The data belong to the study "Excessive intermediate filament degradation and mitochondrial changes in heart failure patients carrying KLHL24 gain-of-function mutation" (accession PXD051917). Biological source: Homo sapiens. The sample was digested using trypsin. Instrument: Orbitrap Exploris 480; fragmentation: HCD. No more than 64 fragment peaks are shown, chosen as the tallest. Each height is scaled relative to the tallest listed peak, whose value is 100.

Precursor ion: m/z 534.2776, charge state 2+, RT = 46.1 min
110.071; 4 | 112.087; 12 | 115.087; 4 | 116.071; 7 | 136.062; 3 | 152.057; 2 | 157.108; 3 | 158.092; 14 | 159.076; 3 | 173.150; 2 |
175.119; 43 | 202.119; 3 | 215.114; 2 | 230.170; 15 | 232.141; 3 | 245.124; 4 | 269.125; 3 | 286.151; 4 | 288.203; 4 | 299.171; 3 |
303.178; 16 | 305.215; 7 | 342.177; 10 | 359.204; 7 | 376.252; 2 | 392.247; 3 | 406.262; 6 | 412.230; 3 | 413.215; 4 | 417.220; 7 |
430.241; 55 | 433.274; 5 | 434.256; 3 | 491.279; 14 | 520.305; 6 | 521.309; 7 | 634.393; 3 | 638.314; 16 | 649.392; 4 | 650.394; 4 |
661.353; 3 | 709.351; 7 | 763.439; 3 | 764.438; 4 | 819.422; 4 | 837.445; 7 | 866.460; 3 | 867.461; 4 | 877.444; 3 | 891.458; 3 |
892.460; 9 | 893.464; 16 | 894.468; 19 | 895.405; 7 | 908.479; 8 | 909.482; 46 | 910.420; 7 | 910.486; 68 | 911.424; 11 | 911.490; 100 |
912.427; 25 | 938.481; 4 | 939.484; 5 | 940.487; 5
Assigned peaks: 112.087 R-NH3 immonium; 157.108 y1-H2O+; 158.092 y1-NH3+; 175.119 y1+; 245.124 y2-NH3+; 305.215 cleaved tag; 342.177 y3-NH3+; 359.204 y3+; 392.247 b1+; 412.230 y4-H2O+; 413.215 y4-NH3+; 430.241 y4+; 638.314 b3+; 709.351 b4+
Peptide call: (+304.21)-SMDAPSR
ID confidence: fairly high
Precursor mass error: +0.4 ppm; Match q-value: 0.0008; Protein: U2 snRNP-associated SURP motif-containing protein (U2SURP, O15042); Location: 244-250; Neutral mass: 1066.541 Da; Residues the ladder does not order: M2-D3, P5-S6